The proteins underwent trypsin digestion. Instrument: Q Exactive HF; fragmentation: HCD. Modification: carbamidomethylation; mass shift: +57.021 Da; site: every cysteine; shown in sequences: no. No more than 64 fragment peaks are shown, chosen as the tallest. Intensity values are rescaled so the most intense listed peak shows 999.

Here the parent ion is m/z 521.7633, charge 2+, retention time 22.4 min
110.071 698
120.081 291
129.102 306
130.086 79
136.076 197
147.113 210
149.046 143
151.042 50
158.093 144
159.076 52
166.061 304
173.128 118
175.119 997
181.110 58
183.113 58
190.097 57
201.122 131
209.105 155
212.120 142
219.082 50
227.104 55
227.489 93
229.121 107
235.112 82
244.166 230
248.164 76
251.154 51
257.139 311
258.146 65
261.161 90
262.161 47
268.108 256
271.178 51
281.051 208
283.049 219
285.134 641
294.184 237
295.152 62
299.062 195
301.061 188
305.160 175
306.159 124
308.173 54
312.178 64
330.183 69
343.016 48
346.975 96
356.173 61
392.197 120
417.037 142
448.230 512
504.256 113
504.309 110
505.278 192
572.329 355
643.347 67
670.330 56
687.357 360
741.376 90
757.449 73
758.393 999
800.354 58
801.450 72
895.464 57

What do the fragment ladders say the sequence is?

In neutral form, the 2+ precursor at m/z 521.7633 has a mass of 1041.512 Da.

y ladder (C-terminus first), start = water + proton (19.018):
y1 175.119: +156.101 = R
y2 312.178: +137.059 = H
y4 572.329: +260.151 = a mass that would fit F + L/I
y5 687.357: +115.028 = D
y6 758.393: +71.036 = A
y7 895.464: +137.071 = H
Remainder from the last y ion to MH+: 147.06 = F

b series (read from the N-terminus; start 1.007, a proton):
b2 285.134: +284.127 = a mass that would fit F + H
b3 356.173: +71.039 = A

These singly charged ions give only part of the sequence: FHAD[gap 260.151]HR.

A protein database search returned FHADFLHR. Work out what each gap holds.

The gap of 260.151 is FL, calculated 260.152.
The whole peptide comes to 1041.514 Da, against 1041.512 measured.

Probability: 99%
Fragment matches:
  110.071 imm H
  120.081 imm F
  158.093 y(1)-17
  175.119 y(1)
  181.110 int HA-28
  209.105 int HA
  257.139 a(2)
  261.161 int FL
  285.134 b(2)
  295.152 y(2)-17
  312.178 y(2)
  356.173 b(3)
  448.230 y(7)^2
  572.329 y(4)
  670.330 y(5)-17
  687.357 y(5)
  741.376 y(6)-17
  758.393 y(6)
  895.464 y(7)